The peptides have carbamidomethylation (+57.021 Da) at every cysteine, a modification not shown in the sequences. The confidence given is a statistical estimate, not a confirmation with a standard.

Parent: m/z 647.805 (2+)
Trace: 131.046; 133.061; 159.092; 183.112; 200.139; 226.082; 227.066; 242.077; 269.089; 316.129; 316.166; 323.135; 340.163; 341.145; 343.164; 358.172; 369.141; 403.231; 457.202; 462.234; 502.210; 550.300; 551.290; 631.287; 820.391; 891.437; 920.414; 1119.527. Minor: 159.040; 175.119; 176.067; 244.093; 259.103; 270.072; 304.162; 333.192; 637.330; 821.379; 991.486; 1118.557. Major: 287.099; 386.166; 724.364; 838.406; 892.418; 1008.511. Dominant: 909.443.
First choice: [+43.0058]-DQVANSSFVER [85%]
Modifications: carbamylation on the N-terminus; Elemental formula: C53H83N17O21; Explained intensity: 84%; Cleavages seen: 10 of 10; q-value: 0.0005; Residues whose order the peaks leave open: none
Ions assigned:
| m/z | ion |
|---|---|
| 131.046 | a1 |
| 159.040 | b1 |
| 175.119 | y1 |
| 259.103 | a2 |
| 269.089 | b2-18 |
| 270.072 | b2-17 |
| 287.099 | b2 |
| 304.162 | y2 |
| 358.172 | a3 |
| 369.141 | b3-17 |
| 386.166 | b3 |
| 403.231 | y3 |
| 457.202 | b4 |
| 550.300 | y4 |
| 637.330 | y5 |
| 724.364 | y6 |
| 820.391 | y7-18 |
| 821.379 | y7-17 |
| 838.406 | y7 |
| 891.437 | y8-18 |
| 892.418 | y8-17 |
| 909.443 | y8 |
| 991.486 | y9-17 |
| 1008.511 | y9 |
| 1118.557 | y10-18 |

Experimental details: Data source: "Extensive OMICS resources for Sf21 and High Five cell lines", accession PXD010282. The study's record names Spodoptera frugiperda and Trichoplusia ni. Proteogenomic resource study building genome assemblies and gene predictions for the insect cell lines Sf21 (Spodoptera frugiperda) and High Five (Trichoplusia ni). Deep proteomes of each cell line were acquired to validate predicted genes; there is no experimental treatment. Sample details: strain: High Five; material: cells; extract: tryptic peptides, high pH reversed-phase prefractionated; method: MaxQuant Andromeda peak list, HCD FTMS. Protease: trypsin. The software merged each recognised isotope cluster into one peak at charge 1.